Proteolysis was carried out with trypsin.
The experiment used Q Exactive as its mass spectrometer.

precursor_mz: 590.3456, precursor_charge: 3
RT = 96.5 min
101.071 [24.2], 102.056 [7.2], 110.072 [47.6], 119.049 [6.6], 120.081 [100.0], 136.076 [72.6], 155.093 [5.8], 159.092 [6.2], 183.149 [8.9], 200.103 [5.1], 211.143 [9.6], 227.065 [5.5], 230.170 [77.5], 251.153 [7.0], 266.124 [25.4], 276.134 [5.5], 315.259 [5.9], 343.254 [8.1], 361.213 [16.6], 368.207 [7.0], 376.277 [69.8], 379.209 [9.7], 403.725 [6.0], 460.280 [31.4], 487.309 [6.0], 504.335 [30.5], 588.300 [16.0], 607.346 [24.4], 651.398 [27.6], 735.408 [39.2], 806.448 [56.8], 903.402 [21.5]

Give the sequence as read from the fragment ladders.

Precursor record: m/z 590.3456 | charge 3+ | neutral mass 1768.015 Da.

y-ion series, C-terminus onward, starting at 19.018 (water plus a proton):
y1 376.277: +357.259 = K(+229.16)
y2 504.335: +128.058 = Q
y3 651.398: +147.063 = F
From the final y ion to the whole peptide (MH+): 1117.62 = an unread stretch

b ladder, read from the N-terminal end, beginning with a proton (1.007):
b1 361.213: +360.206 = M with the terminal +229.16
b2 460.280: +99.067 = V
b3 607.346: +147.066 = F
b4 735.408: +128.062 = Q
b5 806.448: +71.040 = A

Given the precursor mass, the b ion at 806.448 and the y ion at 651.398 break bonds that are 312.18 apart: perhaps R + R

Result: [TMT6plex]-MVFQA[312.18 Da]FQK[TMT6plex], incomplete where a mass is shown.

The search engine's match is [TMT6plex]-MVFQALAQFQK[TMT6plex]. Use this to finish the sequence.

- LAQ: calculated 312.180, observed 312.18
Its calculated mass is 1768.011 Da, and the precursor gives 1768.015.

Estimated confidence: 99%
Explained peaks:
- immonium F, 120.081
- tag ion, 230.170
- y1, 376.277
- b5, 806.448
- b4, 735.408
- b2, 460.280
- y2, 504.335
- y3, 651.398
- b3, 607.346
- immonium Q, 101.071
- b1, 361.213
- y2-NH3, 487.309
- internal FQ, 276.134
- internal QA, 200.103